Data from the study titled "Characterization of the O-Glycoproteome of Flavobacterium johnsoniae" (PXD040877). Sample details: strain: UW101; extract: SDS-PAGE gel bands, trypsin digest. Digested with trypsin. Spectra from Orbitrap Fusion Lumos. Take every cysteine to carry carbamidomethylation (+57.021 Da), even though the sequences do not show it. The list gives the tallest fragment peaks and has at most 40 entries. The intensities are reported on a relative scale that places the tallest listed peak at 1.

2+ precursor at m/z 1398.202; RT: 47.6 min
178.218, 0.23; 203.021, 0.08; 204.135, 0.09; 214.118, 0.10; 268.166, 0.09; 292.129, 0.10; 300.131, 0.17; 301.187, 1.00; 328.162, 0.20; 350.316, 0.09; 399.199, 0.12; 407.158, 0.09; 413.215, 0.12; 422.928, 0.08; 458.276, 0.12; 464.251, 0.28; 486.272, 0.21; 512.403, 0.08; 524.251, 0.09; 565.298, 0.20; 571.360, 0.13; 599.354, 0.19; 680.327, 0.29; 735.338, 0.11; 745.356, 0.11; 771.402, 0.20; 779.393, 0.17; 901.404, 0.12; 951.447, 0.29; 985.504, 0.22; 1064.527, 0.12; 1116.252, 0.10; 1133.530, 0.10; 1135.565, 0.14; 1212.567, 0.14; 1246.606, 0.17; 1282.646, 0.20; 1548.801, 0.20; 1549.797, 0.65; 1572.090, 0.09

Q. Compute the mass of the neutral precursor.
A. The calculation (m/z − 1.00728) × 2 returns 2794.389 Da.

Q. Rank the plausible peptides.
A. VNNALDYQTNIPGIFAIGDVN[Deamidated]TYPGK - confident, 99%

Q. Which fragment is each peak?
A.
m/z 301.187: y3
m/z 1549.797: y15
m/z 680.327: y6
m/z 951.447: y9
m/z 464.251: y4
m/z 486.272: internal-PGIFA
m/z 565.298: y5
m/z 1282.646: y12
m/z 328.162: b3
m/z 599.354: internal-PGIFAI
m/z 300.131: internal-NNA
m/z 1246.606: b11
m/z 779.393: y7
m/z 1135.565: y11
m/z 399.199: b4
m/z 1064.527: y10
m/z 413.215: internal-NNAL
m/z 901.404: b8-NH3
m/z 292.129: internal-YQ
m/z 214.118: b2
m/z 1133.530: b10
m/z 407.158: internal-DYQ
m/z 268.166: internal-IPG
m/z 204.135: y2

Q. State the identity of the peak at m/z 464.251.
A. The peak at m/z 464.251 is assigned to y4, which represents the last 4 residues (YPGK), charge 1+.

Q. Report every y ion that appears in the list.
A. y2, y3, y4, y5, y6, y7, y9, y10, y11, y12 and y15.

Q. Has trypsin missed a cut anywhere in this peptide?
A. None were missed.

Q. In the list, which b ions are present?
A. b2, b3, b4, b10 and b11.